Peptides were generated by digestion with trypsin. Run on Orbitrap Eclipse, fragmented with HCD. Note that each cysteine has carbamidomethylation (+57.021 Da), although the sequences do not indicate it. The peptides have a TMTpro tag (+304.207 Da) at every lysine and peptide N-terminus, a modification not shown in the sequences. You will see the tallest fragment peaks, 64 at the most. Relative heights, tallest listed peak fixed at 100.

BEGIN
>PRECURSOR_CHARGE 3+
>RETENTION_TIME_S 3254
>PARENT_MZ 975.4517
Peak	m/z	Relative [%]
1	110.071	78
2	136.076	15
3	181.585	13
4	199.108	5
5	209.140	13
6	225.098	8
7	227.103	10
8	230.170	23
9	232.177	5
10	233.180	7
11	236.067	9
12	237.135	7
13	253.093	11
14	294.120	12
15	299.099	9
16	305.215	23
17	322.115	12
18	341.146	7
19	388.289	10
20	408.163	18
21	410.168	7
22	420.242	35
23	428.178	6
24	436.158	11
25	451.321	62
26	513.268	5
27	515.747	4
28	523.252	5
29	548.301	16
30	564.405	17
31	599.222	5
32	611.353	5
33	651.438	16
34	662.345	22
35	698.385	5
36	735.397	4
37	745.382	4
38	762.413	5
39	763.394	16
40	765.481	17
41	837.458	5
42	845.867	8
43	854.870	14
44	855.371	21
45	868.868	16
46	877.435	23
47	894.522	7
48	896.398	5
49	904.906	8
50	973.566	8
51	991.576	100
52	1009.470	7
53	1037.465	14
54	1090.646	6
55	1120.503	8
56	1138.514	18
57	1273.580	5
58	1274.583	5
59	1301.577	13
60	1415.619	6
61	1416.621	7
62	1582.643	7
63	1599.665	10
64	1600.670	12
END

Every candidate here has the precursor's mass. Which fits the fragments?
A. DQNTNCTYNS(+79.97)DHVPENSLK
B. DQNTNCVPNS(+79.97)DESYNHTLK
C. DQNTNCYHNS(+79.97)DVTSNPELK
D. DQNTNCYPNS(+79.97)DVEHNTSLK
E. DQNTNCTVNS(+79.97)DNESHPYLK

Choose A, DQNTNCTYNS(+79.97)DHVPENSLK.

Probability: 99%
Ion assignments: y1 +K = 451.321, y2 +L = 564.405, y3 +S = 651.438, y4 +N = 765.481, y5 +E = 894.522, y6 +P = 991.576, y7 +V = 1090.646, b1 +D = 420.242, b2 +Q = 548.301, b3 +N = 662.345, b4 +T = 763.394, b5 +N = 877.435, b6 +C = 1037.465, b7 +T = 1138.514, b8 +Y = 1301.577, b9 +N = 1415.619, y6-H2O = 973.566, b4-H2O = 745.382, b7-H2O = 1120.503, b11-H3PO4 = 1599.665, b12-H3PO4^2 = 868.868, a4 = 735.397, a6 = 1009.470, a8 = 1273.580, internal-PE-CO = 199.108, internal-HV-CO = 209.140, internal-DH-CO = 225.098, internal-PE = 227.103, internal-HV = 237.135, internal-DH = 253.093, internal-PEN = 341.146, internal-PENS = 428.178, imm(H) = 110.071, imm(Y) = 136.076, tag ion = 305.215, a8 isotope = 1274.583, b9 isotope = 1416.621, b11-H3PO4 isotope = 1600.670